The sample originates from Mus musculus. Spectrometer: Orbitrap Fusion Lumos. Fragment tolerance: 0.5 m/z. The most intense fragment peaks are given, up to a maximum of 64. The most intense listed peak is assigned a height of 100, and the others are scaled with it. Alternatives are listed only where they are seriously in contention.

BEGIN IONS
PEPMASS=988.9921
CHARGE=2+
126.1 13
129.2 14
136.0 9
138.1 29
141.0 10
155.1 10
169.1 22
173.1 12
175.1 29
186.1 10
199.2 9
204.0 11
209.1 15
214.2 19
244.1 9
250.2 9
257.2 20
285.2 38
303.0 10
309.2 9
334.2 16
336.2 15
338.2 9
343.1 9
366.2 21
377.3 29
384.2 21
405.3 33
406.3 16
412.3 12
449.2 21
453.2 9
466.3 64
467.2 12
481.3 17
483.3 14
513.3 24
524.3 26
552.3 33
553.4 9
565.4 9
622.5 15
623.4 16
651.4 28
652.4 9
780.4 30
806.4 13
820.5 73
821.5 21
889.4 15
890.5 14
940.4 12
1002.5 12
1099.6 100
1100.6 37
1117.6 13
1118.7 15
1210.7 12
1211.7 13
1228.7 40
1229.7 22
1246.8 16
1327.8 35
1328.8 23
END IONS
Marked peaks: 175.1 -> y1 | 466.3 -> y4 | 565.4 -> y5 | 622.5 -> y6 | 820.5 -> y8 | 1100.6 -> y10 | 169.1 -> b2 | 405.3 -> b4 | 552.3 -> b5 | 651.4 -> b6 | 780.4 -> b7 | 449.2 -> y4-17 | 889.4 -> y9-98 | 1002.5 -> y10-98 | 1099.6 -> y11-98 | 1228.7 -> y12-98 | 1327.8 -> y13-98 | 250.2 -> b3-18 | 141.0 -> a2 | 377.3 -> a4 | 524.3 -> a5 | 623.4 -> a6 | 467.2 -> y4 isotope | 553.4 -> b5 isotope | 652.4 -> b6 isotope | 821.5 -> y8 isotope | 1229.7 -> y12-98 isotope | 1328.8 -> y13-98 isotope
Peptide call: APVHFVEPLS(ph)PTGVPGHR - 98%
PTMs: phosphorylation on S10
Chemical formula: C87H134N25O26P
Monoisotopic mass: 1975.9669 Da
Bonds covered: 11 of 17
Protein match: Calmodulin-regulated spectrin-associated protein 1 (Camsap1, A2AHC3)
Taxon: Mus musculus
Observed mass: 1975.970 Da